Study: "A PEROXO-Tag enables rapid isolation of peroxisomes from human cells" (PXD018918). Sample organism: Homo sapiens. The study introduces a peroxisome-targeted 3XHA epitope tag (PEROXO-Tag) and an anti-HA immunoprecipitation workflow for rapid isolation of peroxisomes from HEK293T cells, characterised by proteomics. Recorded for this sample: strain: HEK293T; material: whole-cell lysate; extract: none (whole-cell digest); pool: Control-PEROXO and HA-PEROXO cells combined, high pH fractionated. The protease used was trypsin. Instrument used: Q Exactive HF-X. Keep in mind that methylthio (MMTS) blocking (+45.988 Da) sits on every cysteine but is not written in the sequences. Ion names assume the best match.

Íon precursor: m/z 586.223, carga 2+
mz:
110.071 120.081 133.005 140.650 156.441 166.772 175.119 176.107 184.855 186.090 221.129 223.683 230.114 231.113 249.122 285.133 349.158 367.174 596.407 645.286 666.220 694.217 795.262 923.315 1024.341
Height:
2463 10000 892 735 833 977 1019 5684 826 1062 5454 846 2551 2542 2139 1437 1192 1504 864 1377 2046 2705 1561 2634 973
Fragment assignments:
- 110.071: imm(H)
- 120.081: imm(F)
- 221.129: a2
- 230.114: y2
- 231.113: b2-H2O
- 249.122: b2
- 285.133: internal FH
- 367.174: y3
- 645.286: y5
- 923.315: y7
Best candidate: FTCEMFHPN
Certainty: 0.99
Competing matches: -
Modified residues: only the fixed ones | Neutral mass: 1170.431 Da | Peptide ends: one end was not made by the enzyme | Order not fixed by the main ion series: F1-T2, C3-E4, M5-F6, P8-N9